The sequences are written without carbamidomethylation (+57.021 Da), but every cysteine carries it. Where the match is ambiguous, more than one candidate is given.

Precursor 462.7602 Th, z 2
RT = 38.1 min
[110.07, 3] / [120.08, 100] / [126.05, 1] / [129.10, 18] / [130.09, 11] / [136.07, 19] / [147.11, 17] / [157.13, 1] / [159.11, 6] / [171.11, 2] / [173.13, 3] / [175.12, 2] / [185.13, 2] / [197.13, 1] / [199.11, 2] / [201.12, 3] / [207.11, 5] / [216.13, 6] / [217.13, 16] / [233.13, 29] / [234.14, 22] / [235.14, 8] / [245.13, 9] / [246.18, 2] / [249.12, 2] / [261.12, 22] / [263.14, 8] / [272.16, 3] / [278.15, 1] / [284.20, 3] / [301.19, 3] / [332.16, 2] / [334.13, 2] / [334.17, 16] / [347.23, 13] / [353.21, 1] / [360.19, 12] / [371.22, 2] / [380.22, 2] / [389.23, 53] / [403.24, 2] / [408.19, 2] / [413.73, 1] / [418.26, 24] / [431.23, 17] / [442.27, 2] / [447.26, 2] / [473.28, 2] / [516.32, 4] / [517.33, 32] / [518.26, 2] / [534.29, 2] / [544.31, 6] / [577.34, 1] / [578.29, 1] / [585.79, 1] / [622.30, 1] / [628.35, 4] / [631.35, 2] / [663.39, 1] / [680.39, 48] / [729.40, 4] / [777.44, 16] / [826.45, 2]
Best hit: FPYVALSK
ID confidence: almost certain
Formula: C46H69N9O11; Calculated mass: 923.5117 Da; Error: -6.3 ppm; Backbone bonds with an ion: 7 of 7; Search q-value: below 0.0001; Measured neutral mass: 923.506 Da; Residues the ladder does not order: none
Assignments: 120.08 [Imm-F], 129.10 [y1-H2O], 130.09 [y1-NH3], 136.07 [Imm-Y], 147.11 [y1], 157.13 [internal-AL-CO], 171.11 [internal-VA], 185.13 [internal-AL], 201.12 [y4-NH3++], 216.13 [y2-H2O], 217.13 [a2], 233.13 [internal-PY-CO], 234.14 [y2], 235.14 [internal-YV-CO], 245.13 [b2], 261.12 [internal-PY], 263.14 [internal-YV], 272.16 [internal-ALS], 284.20 [internal-VAL], 334.17 [internal-YVA], 347.23 [y3], 360.19 [internal-PYV], 380.22 [y7-H2O++], 389.23 [y7++], 408.19 [b3], 418.26 [y4], 431.23 [internal-PYVA], 447.26 [internal-YVAL], 517.33 [y5], 544.31 [internal-PYVAL], 578.29 [b5], 680.39 [y6], 777.44 [y7]

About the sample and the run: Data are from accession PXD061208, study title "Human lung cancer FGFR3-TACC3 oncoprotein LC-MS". The sample was prepared from Homo sapiens. The study looks for interaction partners that may mediate oncogenesis driven by the FGFR3-TACC3 fusion in lung cancer. FLAG immunoprecipitates from A549 cells expressing FGFR3 or one of two FGFR3-TACC3 fusion variants (FTS, FTL) were analysed by label-free quantitative proteomics. Experimental condition: strain: A549; material: cell lysate immunoprecipitate; extract: anti-FLAG immunoprecipitation. The proteins had been digested by trypsin. Which instrument and fragmentation? Orbitrap Exploris 480 and HCD.